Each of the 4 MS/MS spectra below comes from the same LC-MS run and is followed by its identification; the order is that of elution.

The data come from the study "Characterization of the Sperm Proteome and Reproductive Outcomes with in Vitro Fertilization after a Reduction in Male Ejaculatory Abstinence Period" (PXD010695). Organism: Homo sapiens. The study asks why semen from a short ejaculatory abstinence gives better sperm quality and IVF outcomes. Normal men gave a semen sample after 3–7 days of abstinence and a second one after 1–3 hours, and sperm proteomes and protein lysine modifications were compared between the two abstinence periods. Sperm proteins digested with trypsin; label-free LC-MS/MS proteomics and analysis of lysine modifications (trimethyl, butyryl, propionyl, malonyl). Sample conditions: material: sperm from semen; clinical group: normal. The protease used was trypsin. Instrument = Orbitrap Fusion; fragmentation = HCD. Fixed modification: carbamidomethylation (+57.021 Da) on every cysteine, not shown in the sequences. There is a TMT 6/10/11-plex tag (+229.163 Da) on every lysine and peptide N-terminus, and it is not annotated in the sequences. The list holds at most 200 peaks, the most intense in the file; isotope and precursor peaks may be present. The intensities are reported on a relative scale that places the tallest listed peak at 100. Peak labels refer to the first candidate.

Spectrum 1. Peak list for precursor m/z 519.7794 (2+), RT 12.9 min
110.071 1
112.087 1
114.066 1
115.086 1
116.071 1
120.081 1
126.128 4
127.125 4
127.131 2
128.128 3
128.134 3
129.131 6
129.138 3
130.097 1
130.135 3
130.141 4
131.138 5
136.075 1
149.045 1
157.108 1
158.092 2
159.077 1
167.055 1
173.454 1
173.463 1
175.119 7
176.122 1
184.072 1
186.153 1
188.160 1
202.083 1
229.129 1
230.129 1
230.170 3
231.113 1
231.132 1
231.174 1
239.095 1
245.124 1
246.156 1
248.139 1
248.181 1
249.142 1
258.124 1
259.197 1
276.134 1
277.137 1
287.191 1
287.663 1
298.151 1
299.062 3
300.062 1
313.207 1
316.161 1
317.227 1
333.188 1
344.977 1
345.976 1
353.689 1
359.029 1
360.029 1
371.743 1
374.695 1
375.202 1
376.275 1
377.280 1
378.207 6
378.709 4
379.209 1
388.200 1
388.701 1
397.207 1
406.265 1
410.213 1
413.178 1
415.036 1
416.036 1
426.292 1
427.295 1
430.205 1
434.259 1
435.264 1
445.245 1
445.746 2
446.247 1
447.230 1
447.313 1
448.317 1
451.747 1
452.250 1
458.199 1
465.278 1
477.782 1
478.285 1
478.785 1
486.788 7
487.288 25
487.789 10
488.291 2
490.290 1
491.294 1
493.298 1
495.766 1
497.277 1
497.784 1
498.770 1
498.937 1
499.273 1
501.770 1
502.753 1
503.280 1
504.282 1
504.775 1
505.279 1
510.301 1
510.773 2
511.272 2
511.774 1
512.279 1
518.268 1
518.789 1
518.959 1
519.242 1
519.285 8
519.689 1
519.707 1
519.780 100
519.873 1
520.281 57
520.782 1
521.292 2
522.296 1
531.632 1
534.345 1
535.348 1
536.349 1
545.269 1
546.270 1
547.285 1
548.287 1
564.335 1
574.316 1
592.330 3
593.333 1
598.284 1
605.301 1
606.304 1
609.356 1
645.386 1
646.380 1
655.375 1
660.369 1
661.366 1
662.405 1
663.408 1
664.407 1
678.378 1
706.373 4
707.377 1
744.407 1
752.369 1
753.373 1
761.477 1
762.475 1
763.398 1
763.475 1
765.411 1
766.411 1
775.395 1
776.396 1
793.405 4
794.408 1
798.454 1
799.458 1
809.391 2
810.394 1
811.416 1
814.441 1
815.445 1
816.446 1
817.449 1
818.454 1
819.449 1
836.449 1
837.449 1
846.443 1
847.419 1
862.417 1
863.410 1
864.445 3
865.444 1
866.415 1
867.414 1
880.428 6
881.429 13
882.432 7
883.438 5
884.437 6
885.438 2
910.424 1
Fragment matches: R-NH3 immonium 112.087 | F immonium 120.081 | reporter 126.128 | reporter 127.125 | reporter 127.131 | reporter 128.128 | reporter 128.134 | reporter 129.131 | reporter 129.138 | reporter 130.135 | reporter 130.141 | reporter 131.138 | y1-H2O 157.108 | y1-NH3 158.092 | y1 175.119 | y1 13C 176.122 | y2-NH3 229.129 | cleaved tag 230.170 | cleaved tag 13C 231.174 | y2 246.156 | a1 259.197 | b1 287.191 | y3-NH3 316.161 | y3 333.188 | a2 406.265 | y4-NH3 430.205 | b2 434.259 | b2 13C 435.264 | y4 447.230 | a3 493.298 | b3-H2O 503.280 | b3-H2O 13C 504.282 | prec-H2O^2 510.773 | prec-NH3^2 511.272 | prec-NH3^2 13C 511.774 | prec-NH3^2 13C2 512.279 | prec^2 519.780 | prec^2 13C 520.281 | prec^2 13C2 520.782 | a4 564.335 | b4-H2O 574.316 | b4 592.330 | b4 13C 593.333 | y6 605.301 | y6 13C 606.304 | a5 678.378 | b5 706.373 | b5 13C 707.377 | y7 752.369 | y7 13C 753.373 | a6 765.411 | a6 13C 766.411 | b6-H2O 775.395 | b6-H2O 13C 776.396 | b6 793.405 | b6 13C 794.408 | a7 836.449 | a7 13C 837.449 | b7-NH3 847.419 | b7 864.445 | b7 13C 865.444
Candidates, best first:
#1 GFSANSAR, near certain, 99%
Bonds covered: 6 of 7

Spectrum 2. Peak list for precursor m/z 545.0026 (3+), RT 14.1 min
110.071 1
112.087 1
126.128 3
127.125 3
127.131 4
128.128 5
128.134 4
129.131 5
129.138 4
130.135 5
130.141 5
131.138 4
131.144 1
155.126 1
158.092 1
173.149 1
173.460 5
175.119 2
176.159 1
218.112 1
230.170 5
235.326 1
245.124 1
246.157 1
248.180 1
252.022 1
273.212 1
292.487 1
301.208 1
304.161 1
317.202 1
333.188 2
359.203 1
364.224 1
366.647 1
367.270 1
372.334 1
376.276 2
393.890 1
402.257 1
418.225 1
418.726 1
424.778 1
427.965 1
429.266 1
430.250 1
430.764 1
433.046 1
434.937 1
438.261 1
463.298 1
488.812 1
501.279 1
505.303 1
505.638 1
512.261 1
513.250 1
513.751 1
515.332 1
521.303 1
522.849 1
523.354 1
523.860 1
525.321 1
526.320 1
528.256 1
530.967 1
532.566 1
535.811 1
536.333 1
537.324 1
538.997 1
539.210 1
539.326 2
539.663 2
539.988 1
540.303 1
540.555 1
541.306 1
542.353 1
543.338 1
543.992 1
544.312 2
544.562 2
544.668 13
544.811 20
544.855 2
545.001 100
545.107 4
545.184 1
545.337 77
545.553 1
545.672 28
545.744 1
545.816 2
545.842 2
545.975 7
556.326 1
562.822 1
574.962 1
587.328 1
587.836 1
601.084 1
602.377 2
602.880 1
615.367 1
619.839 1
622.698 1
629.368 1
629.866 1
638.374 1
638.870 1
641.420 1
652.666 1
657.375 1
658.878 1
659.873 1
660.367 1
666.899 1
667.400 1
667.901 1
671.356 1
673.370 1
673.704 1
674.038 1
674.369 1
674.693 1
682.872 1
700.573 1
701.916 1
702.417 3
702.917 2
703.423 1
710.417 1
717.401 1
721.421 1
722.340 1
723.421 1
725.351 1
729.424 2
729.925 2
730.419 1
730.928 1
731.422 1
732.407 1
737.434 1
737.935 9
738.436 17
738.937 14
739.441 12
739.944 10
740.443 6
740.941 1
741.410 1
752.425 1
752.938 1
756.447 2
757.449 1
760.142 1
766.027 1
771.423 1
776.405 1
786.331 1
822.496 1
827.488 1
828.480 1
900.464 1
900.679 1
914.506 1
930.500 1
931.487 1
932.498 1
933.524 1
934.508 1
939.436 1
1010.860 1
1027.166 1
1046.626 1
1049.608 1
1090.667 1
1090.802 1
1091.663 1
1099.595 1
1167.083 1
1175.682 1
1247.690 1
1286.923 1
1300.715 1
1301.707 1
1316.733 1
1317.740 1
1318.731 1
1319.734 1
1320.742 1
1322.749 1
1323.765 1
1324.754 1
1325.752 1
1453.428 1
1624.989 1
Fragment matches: reporter 126.128 | reporter 127.125 | reporter 127.131 | reporter 128.128 | reporter 128.134 | reporter 129.131 | reporter 129.138 | reporter 130.135 | reporter 130.141 | reporter 131.138 | reporter 131.144 | cleaved tag 230.170 | a1 273.212 | b1 301.208 | y5^3 364.224 | y2^2 367.270 | y1 376.276 | a2 402.257 | b2 430.250 | y4^2 488.812 | b3-H2O 525.321 | y5-NH3^2 537.324 | prec-H2O^3 538.997 | prec-NH3^3 539.326 | prec-NH3^3 13C 539.663 | b3 543.338 | prec^3 545.001 | prec^3 13C 545.337 | prec^3 13C2 545.672 | y6^2 602.377 | y6^2 13C 602.880 | b7^2 629.368 | b7^2 13C 629.866 | b4 657.375 | y7^2 666.899 | y7^2 13C 667.400 | y7^2 13C2 667.901 | b5 771.423 | b6 900.464 | y5 1090.667 | y5 13C 1091.663
Candidates, best first:
#1 AELNNEKK, near certain, 99%
Bonds covered: 7 of 7

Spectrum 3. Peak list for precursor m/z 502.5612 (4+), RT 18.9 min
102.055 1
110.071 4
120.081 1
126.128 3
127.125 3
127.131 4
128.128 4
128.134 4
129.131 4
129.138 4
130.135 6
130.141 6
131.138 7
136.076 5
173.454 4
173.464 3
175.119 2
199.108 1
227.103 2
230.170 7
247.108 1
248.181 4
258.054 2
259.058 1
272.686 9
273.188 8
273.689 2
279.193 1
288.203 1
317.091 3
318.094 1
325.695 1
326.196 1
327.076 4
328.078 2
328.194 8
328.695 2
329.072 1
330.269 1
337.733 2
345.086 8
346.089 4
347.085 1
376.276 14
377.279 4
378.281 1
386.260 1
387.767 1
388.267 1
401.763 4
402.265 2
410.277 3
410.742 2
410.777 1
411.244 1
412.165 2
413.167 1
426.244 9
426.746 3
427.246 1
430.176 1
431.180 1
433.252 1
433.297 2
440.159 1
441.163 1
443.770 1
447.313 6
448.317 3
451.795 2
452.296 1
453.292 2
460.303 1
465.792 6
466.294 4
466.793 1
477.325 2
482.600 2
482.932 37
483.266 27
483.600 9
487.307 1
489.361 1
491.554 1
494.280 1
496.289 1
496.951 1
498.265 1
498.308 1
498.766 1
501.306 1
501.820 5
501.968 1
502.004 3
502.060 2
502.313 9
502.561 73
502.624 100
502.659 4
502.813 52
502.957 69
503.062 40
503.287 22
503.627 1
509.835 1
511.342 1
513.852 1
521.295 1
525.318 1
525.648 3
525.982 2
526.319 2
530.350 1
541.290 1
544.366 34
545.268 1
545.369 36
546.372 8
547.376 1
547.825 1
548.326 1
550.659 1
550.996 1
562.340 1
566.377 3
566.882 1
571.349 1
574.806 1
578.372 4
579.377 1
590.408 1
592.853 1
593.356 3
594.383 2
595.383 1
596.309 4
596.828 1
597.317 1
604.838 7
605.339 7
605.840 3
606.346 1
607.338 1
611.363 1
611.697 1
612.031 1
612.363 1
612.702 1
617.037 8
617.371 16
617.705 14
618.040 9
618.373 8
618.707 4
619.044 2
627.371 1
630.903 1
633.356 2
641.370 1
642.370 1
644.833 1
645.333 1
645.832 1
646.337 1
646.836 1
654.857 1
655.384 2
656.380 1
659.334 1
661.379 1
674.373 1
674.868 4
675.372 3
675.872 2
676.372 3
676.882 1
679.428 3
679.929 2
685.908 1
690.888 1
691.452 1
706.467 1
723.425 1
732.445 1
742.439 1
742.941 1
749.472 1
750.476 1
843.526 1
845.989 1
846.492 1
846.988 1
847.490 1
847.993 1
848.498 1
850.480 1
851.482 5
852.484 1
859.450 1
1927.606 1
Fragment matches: E immonium 102.055 | reporter 126.128 | reporter 127.125 | reporter 127.131 | reporter 128.128 | reporter 128.134 | reporter 129.131 | reporter 129.138 | reporter 130.135 | reporter 130.141 | reporter 131.138 | Y immonium 136.076 | cleaved tag 230.170 | b3^2 325.695 | b3^2 13C 326.196 | y1 376.276 | y1 13C 377.279 | y1 13C2 378.281 | y2 433.297 | y4^2 453.292 | b8^3 487.307 | b2 494.280 | prec-NH3^4 498.308 | prec^4 502.561 | prec^4 13C 502.813 | prec^4 13C2 503.062 | y5^2 509.835 | b9^3 525.648 | b9^3 13C 525.982 | b9^3 13C2 526.319 | y3 548.326 | y6^2 566.377 | y6^2 13C 566.882 | y7^2 630.903 | b3-NH3 633.356 | y8^2 679.428 | y8^2 13C 679.929 | b5-NH3 859.450
Candidates, best first:
#1 TYRPELIKDGK, very likely, 90%
Bonds covered: 9 of 10

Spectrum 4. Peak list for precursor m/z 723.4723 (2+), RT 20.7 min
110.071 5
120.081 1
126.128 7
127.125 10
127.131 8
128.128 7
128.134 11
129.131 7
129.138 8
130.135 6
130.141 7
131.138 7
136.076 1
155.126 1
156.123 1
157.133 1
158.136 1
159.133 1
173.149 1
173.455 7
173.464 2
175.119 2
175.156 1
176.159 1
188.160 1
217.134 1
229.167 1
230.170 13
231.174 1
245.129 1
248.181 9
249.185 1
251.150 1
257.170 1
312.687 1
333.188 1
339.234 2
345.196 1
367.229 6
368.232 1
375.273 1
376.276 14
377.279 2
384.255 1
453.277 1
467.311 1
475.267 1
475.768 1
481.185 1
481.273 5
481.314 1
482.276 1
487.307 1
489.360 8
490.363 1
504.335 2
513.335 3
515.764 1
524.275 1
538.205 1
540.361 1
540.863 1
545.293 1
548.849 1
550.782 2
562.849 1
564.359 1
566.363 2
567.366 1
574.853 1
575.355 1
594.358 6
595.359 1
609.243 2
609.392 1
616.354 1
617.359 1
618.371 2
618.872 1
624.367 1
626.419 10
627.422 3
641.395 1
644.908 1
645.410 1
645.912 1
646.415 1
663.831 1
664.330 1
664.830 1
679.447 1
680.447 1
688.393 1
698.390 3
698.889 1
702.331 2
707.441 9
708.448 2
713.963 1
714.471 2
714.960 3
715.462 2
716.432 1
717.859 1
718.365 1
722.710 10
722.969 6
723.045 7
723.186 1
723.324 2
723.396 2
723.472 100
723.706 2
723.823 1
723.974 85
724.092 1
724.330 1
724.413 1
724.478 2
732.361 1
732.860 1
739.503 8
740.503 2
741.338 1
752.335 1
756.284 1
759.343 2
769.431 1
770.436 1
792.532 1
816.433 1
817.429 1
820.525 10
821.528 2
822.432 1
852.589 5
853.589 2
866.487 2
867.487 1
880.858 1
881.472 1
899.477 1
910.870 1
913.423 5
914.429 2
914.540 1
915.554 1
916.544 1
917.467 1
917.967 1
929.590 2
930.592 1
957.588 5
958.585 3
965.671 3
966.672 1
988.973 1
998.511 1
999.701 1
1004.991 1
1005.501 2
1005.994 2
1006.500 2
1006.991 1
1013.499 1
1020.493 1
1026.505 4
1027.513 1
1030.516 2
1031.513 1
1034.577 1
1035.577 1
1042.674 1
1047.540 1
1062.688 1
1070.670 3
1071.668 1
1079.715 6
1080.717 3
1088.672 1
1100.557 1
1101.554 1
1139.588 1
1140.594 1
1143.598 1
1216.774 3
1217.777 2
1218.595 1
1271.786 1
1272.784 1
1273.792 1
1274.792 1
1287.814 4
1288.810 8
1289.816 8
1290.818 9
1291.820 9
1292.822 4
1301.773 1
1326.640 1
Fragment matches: H immonium 110.071 | reporter 126.128 | reporter 127.125 | reporter 127.131 | reporter 128.128 | reporter 128.134 | reporter 129.131 | reporter 129.138 | reporter 130.135 | reporter 130.141 | reporter 131.138 | cleaved tag 230.170 | cleaved tag 13C 231.174 | internal LH 251.150 | a1 339.234 | b1 367.229 | b1 13C 368.232 | y1 376.276 | y1 13C 377.279 | a2 453.277 | b2 481.273 | b2 13C 482.276 | y2 489.360 | y2 13C 490.363 | y7^2 540.361 | y7^2 13C 540.863 | a3 566.363 | a3 13C 567.366 | b3 594.358 | b3 13C 595.359 | y3-NH3 609.392 | y3 626.419 | y3 13C 627.422 | a4 679.447 | a4 13C 680.447 | b4 707.441 | b4 13C 708.448 | prec-H2O^2 714.471 | prec-NH3^2 714.960 | prec-NH3^2 13C 715.462 | prec^2 723.472 | prec^2 13C 723.974 | y4 739.503 | y4 13C 740.503 | a5 792.532 | b5 820.525 | b5 13C 821.528 | y5 852.589 | y5 13C 853.589 | a6 929.590 | a6 13C 930.592 | b6 957.588 | b6 13C 958.585 | y6 965.671 | y6 13C 966.672 | a7 1042.674 | y7-NH3 1062.688 | b7 1070.670 | b7 13C 1071.668 | y7 1079.715 | y7 13C 1080.717
Candidates, best first:
#1 HNLLLHLK, near certain, 99%
Bonds covered: 7 of 7